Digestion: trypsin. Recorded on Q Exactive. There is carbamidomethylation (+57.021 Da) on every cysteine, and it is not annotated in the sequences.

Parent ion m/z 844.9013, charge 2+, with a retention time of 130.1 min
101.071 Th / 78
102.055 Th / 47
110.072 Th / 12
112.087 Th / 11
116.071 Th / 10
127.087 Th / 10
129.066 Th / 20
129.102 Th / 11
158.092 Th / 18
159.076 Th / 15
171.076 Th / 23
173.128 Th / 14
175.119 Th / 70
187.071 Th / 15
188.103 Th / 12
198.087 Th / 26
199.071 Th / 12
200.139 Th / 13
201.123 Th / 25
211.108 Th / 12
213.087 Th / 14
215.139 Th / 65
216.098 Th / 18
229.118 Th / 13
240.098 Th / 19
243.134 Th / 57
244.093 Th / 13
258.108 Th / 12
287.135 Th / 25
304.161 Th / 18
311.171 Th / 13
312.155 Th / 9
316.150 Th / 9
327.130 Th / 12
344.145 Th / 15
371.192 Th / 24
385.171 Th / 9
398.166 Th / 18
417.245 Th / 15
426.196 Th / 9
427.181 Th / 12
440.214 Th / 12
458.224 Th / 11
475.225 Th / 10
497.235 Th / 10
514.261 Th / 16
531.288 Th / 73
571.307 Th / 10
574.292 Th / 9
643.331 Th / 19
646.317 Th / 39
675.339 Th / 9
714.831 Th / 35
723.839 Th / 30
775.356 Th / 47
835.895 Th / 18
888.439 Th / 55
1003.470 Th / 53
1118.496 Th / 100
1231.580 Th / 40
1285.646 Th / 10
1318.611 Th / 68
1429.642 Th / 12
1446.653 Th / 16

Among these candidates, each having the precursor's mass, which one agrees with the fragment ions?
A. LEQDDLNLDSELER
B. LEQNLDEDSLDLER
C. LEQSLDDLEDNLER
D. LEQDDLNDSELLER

LEQSLDDLEDNLER, choice C. The matched b and y ions number 8 for A, 8 for B, 16 for C and 8 for D.

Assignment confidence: very strong
Interpreted peaks: Imm-Q = 101.071 | Imm-E = 102.055 | Imm-R-NH3 = 112.087 | y1-NH3 = 158.092 | internal SL-CO = 173.128 | y1 = 175.119 | internal QS-CO = 188.103 | internal QS-H2O = 198.087 | internal SL = 201.123 | a2 = 215.139 | internal QS = 216.098 | internal LD = 229.118 | internal EQ-H2O = 240.098 | b2 = 243.134 | internal EQ = 258.108 | y2-NH3 = 287.135 | y2 = 304.161 | internal SLD = 316.150 | internal LDD = 344.145 | b3 = 371.192 | y3 = 417.245 | b4-H2O = 440.214 | b4 = 458.224 | y4-NH3 = 514.261 | y4 = 531.288 | b5 = 571.307 | y5 = 646.317 | y12-H2O²⁺ = 714.831 | y12²⁺ = 723.839 | y6 = 775.356 | parent-H2O²⁺ = 835.895 | y7 = 888.439 | y8 = 1003.470 | y9 = 1118.496 | y10 = 1231.580 | y11 = 1318.611 | y12-NH3 = 1429.642